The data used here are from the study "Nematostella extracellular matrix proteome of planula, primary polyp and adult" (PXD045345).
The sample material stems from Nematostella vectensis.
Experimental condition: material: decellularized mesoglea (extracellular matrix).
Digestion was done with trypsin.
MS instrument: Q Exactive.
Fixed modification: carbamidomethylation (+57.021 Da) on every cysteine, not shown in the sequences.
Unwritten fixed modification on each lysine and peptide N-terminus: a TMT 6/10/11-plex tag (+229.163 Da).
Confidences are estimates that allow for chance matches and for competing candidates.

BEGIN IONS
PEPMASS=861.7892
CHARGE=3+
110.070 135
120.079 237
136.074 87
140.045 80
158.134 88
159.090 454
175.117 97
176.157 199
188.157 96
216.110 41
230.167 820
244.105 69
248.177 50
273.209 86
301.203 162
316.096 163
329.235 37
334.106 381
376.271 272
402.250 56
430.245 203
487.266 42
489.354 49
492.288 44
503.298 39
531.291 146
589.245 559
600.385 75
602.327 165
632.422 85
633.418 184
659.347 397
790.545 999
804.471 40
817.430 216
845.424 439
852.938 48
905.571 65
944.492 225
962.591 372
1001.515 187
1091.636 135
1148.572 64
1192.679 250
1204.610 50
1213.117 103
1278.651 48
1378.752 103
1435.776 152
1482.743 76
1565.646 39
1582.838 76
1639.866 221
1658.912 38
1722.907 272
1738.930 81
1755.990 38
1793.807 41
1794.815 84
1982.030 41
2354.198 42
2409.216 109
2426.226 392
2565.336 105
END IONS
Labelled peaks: 376.271 y1 +K, 790.545 y3 +GK, 905.571 y4 +D, 962.591 y5 +G, 1091.636 y6 +E, 1192.679 y7 +T, 1378.752 y8 +W, 1435.776 y9 +G, 1582.838 y10 +F, 1639.866 y11 +G, 1738.930 y12 +V, 1982.030 y14 +GW, 301.203 b1 +A, 430.245 b2 +E, 531.291 b3 +T, 602.327 b4 +A, 659.347 b5 +G, 845.424 b6 +W, 944.492 b7 +V, 1001.515 b8 +G, 1148.572 b9 +F, 1793.807 b15, 273.209 a1, 402.250 a2, 503.298 a3, 817.430 a6, 216.110 int(GW-CO), 244.105 int(GW), 120.079 F immonium, 159.090 W immonium, 230.167 cleaved tag, 1794.815 b15 isotope
Possible sequences:
1. AETAGWVGFGWTEGDGKK | highly likely
Mods: only the fixed ones
Elemental formula: C110[13C]12H182N25[15N]3O33
Calculated mass: 2582.3738 Da
Error: -10.8 ppm
Bonds covered: 16 of 17
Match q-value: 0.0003
Protein: DOMON domain-containing protein (NEMVEDRAFT_v1g244373, A7SCV0)
Location: 81-98
Taxon: Nematostella vectensis